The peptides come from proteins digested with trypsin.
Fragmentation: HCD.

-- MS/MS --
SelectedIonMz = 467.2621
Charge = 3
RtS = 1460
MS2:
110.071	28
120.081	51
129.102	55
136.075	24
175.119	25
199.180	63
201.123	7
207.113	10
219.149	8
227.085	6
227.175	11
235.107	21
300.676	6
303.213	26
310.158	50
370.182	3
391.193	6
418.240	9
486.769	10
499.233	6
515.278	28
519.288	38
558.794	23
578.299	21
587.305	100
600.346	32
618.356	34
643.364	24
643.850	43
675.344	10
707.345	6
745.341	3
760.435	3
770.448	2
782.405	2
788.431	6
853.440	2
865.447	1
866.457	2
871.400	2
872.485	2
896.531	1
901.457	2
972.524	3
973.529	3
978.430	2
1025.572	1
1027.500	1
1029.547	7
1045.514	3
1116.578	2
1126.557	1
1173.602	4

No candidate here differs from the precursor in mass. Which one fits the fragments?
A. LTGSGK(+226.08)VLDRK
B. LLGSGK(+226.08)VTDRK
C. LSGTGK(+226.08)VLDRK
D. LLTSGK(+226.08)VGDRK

Result: B, LLGSGK(+226.08)VTDRK.

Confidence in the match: 90%
Explained peaks:
129.102 y(1)-H2O
199.180 a(2)
201.123 internal VT
227.175 b(2)
300.676 y(5)-H2O(2+)
303.213 y(2)
418.240 y(3)
486.769 y(6)(2+)
499.233 internal SGK(+226.08)
515.278 y(7)(2+)
519.288 y(4)
558.794 y(8)(2+)
578.299 y(9)-H2O(2+)
587.305 y(9)(2+)
600.346 y(5)-H2O
618.356 y(5)
643.850 y(10)(2+)
972.524 y(6)
973.529 y(6) iso1
1029.547 y(7)
1116.578 y(8)
1173.602 y(9)